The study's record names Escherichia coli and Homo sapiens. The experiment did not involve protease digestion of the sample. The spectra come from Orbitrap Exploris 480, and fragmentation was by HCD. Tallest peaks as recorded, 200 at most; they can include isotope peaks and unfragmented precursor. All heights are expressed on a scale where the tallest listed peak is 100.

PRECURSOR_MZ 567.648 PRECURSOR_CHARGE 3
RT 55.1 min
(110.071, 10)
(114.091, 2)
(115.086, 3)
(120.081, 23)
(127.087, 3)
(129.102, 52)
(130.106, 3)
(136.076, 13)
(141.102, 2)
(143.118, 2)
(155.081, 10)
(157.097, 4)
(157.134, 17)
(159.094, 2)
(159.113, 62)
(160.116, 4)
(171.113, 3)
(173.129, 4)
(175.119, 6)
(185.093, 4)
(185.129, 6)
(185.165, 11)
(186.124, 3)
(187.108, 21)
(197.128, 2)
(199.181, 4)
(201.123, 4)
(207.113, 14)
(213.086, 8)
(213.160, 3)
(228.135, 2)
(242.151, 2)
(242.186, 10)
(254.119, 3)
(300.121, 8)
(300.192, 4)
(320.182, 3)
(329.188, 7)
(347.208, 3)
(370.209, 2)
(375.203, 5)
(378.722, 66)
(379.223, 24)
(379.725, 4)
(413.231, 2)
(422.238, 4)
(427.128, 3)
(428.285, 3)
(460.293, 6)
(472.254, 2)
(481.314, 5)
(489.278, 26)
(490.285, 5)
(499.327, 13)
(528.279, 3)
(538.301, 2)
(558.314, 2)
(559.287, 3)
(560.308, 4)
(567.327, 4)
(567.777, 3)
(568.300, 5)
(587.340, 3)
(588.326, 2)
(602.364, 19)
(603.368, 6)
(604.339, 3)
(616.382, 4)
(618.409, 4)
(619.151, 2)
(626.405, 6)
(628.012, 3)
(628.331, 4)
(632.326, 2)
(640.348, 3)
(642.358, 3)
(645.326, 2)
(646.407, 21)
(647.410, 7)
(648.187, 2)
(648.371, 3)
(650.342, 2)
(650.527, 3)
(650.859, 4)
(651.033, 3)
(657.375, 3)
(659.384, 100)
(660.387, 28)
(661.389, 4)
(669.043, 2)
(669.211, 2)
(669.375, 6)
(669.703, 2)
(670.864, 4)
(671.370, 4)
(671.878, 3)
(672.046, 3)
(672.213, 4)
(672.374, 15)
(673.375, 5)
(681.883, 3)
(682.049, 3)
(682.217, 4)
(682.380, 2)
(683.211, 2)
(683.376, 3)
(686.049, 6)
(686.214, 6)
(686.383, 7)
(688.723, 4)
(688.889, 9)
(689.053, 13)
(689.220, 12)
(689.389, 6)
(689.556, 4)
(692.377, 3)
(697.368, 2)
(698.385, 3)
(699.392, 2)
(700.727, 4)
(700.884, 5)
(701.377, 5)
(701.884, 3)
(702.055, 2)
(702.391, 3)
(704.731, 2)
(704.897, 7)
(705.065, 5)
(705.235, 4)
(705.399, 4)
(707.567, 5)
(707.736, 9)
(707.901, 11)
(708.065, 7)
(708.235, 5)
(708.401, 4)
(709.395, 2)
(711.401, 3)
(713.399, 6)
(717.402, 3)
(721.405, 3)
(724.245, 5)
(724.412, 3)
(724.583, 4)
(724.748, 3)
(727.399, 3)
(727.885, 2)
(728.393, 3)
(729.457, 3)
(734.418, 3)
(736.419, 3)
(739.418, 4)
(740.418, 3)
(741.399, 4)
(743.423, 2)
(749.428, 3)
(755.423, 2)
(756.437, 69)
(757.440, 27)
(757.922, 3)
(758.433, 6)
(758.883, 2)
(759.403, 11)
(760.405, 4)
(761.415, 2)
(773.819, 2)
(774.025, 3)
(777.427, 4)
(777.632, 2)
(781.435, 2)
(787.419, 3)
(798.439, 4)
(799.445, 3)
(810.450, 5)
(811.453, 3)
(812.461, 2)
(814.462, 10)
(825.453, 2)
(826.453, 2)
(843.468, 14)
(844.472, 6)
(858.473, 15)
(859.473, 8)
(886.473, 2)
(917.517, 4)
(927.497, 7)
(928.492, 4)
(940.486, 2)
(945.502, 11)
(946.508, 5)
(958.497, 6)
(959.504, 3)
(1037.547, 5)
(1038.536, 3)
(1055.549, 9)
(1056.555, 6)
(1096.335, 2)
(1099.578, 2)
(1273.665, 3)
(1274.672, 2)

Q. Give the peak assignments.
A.
imm(F): 120.08
internal PG-CO: 127.09
internal GL-CO: 143.12
internal PG: 155.08
internal SP-CO: 157.10
a2: 159.11
a2 isotope: 160.12
internal GL: 171.11
internal SP: 185.09
internal VL-CO: 185.17
b2: 187.11
y2-H2O: 201.12
internal PD: 213.09
internal VL: 213.16
internal LN: 228.14
internal LK: 242.19
internal PDS: 300.12
b3: 300.19
internal KAF: 347.21
y7-NH3++: 370.21
y7++: 378.72
y7++ isotope: 379.22
y7++ 2nd isotope: 379.73
y8-H2O++: 413.23
y8++: 422.24
b4: 428.29
internal LKAF: 460.29
y4-NH3: 472.25
b5-H2O: 481.31
y4: 489.28
y4 isotope: 490.29
b5: 499.33
y10++: 528.28
y5: 602.36
y5 isotope: 603.37
y12-H2O++: 628.33
y6-NH3: 642.36
y6: 659.38
y6 isotope: 660.39
y6 2nd isotope: 661.39
y13-H2O++: 692.38
y13++: 701.38
y13++ isotope: 701.88
y13++ 2nd isotope: 702.39
y7: 756.44
y7 isotope: 757.44
y14++: 757.92
y8-H2O: 825.45
y8-H2O isotope: 826.45
y8: 843.47
y8 isotope: 844.47
b8: 858.47
b8 isotope: 859.47
b9-H2O: 927.50
b9-H2O isotope: 928.49
y9-H2O: 940.49
b9: 945.50
b9 isotope: 946.51
y9: 958.50
y9 isotope: 959.50
y10-H2O: 1037.55
y10: 1055.55
y10 isotope: 1056.56
b11: 1099.58
y12: 1273.67
y12 isotope: 1274.67

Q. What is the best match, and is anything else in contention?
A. SVLKAFPDSPGLNRTV
Match confidence: secure

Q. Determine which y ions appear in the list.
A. y4, y5, y6, y7, y8, y9, y10, y12, y13 and y14.

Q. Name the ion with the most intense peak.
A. You are looking at y6 at m/z 659.384, which corresponds to the last 6 residues (GLNRTV), charge 1+.

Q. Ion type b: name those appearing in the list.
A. b2, b3, b4, b5, b8, b9 and b11.

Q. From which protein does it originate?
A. Sepiapterin reductase (SPR, P35270, Homo sapiens), residues 137 to 152.